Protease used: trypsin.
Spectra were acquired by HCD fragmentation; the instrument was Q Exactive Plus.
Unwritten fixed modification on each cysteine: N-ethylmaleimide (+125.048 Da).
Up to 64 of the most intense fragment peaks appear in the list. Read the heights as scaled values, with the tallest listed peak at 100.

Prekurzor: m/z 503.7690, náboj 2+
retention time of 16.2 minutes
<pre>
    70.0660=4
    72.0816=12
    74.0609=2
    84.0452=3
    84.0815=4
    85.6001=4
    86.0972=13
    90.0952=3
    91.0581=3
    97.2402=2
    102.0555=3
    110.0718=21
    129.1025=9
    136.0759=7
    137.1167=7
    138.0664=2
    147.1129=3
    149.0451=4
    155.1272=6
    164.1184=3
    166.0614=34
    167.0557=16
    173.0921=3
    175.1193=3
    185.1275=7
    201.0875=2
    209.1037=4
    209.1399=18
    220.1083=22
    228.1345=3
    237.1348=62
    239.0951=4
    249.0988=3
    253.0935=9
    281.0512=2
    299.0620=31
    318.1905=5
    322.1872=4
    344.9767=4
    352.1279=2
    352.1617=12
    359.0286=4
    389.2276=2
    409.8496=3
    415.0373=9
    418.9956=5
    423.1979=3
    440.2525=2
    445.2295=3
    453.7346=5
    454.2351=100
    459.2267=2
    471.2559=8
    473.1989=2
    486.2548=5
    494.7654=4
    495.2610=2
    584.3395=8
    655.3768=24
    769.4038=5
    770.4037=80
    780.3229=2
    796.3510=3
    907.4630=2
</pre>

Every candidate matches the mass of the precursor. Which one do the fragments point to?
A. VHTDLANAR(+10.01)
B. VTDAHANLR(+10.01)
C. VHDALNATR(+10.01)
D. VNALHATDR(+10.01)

C, VHDALNATR(+10.01). Number of matched b and y ions: 5 for A, 3 for B, 10 for C and 3 for D.

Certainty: confident
Ion assignments:
  72.0816 imm(V)
  74.0609 imm(T)
  86.0972 imm(L/I)
  110.0718 imm(H)
  173.0921 int(AT)
  185.1275 y1
  209.1399 a2
  228.1345 int(LN)
  237.1348 b2
  253.0935 int(HD)
  352.1617 b3
  423.1979 b4
  445.2295 y8-H2O(2+)
  454.2351 y8(2+)
  471.2559 y4
  494.7654 p-H2O(2+)
  495.2610 p-NH3(2+)
  584.3395 y5
  655.3768 y6
  770.4037 y7
  907.4630 y8